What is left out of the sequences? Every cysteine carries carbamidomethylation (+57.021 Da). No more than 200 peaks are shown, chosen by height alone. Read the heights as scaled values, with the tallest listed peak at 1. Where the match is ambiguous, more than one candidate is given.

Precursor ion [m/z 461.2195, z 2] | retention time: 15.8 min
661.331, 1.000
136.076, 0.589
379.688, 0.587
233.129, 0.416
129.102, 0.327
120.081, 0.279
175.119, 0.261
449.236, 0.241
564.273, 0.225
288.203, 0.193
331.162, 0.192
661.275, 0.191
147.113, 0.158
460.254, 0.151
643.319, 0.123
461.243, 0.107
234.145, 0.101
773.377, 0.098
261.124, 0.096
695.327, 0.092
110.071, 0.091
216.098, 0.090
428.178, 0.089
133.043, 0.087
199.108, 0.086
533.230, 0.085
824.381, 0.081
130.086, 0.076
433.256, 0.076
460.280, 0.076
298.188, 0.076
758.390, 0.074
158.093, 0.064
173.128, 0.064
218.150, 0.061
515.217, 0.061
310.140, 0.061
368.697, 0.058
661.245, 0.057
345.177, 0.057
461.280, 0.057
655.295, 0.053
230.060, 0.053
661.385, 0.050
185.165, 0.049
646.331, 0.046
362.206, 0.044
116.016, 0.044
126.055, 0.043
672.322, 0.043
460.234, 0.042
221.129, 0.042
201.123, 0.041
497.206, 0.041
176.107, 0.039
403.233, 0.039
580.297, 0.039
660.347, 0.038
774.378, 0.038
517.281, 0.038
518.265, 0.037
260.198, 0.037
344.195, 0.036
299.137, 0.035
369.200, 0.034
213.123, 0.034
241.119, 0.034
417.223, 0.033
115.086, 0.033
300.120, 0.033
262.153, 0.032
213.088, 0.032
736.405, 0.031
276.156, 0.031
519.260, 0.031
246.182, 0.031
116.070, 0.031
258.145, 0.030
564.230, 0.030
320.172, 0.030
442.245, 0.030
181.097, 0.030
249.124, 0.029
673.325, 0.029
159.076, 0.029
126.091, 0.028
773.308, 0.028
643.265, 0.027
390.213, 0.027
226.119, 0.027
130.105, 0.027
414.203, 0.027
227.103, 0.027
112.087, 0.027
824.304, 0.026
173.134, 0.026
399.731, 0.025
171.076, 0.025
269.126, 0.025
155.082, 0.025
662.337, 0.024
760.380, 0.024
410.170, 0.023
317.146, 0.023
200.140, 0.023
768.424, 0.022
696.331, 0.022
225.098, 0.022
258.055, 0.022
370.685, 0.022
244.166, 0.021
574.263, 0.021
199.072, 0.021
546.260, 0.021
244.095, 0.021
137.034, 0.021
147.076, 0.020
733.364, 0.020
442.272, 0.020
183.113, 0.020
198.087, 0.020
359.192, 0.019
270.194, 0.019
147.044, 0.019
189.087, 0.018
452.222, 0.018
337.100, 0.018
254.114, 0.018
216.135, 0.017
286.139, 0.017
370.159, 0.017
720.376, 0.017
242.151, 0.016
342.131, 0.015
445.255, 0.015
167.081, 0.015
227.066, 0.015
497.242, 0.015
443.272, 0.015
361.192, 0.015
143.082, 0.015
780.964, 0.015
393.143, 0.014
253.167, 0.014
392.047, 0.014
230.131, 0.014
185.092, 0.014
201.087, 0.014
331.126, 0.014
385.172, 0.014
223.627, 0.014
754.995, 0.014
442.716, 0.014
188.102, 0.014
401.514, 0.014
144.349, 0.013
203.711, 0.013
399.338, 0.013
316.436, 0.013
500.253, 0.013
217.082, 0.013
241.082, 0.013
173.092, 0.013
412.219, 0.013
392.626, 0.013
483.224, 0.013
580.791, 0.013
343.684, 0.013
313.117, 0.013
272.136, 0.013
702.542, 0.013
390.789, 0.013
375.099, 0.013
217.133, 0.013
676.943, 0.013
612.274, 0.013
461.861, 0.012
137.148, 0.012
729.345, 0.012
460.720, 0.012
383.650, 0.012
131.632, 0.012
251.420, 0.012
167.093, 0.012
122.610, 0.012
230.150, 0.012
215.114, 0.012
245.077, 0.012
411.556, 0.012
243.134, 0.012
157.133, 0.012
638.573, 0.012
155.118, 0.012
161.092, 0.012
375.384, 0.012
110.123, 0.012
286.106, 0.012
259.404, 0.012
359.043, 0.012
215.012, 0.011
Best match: YPPN[Deamidated]SQSK 99%
Monoisotopic mass: 920.4240 Da
Error: +0.5 ppm
Cleavages seen: 6 of 7
Observed mass: 920.424 Da
Fragment matches: {"129.102": "y_1-H2O+", "130.086": "y_1-NH3+", "130.105": "y_1-H2O+ isotope", "136.076": "imm Y", "147.113": "y_1+", "216.135": "y_2-H2O+", "233.129": "a_2+", "234.145": "y_2+", "261.124": "b_2+", "300.120": "PN[Deamidated]S internal", "310.140": "PPN[Deamidated] internal", "313.117": "N[Deamidated]SQ-H2O internal", "331.126": "N[Deamidated]SQ internal", "331.162": "y_6++", "344.195": "y_3-H2O+", "345.177": "y_3-NH3+", "362.206": "y_3+", "370.685": "y_7-H2O++", "379.688": "y_7++", "428.178": "PN[Deamidated]SQ internal", "449.236": "y_4+"}

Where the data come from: This sample is of Homo sapiens origin. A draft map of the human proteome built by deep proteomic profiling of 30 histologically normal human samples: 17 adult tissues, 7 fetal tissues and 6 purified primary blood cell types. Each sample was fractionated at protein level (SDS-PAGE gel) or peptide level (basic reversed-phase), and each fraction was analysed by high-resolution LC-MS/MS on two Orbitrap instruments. Recorded for this sample: clinical group: histologically normal; time: adult; material: adrenal gland; extract: SDS-PAGE gel protein fractionation; method: gel fractionation, LTQ Orbitrap Elite; fraction: 14. The protease here was trypsin. Fragmentation | HCD.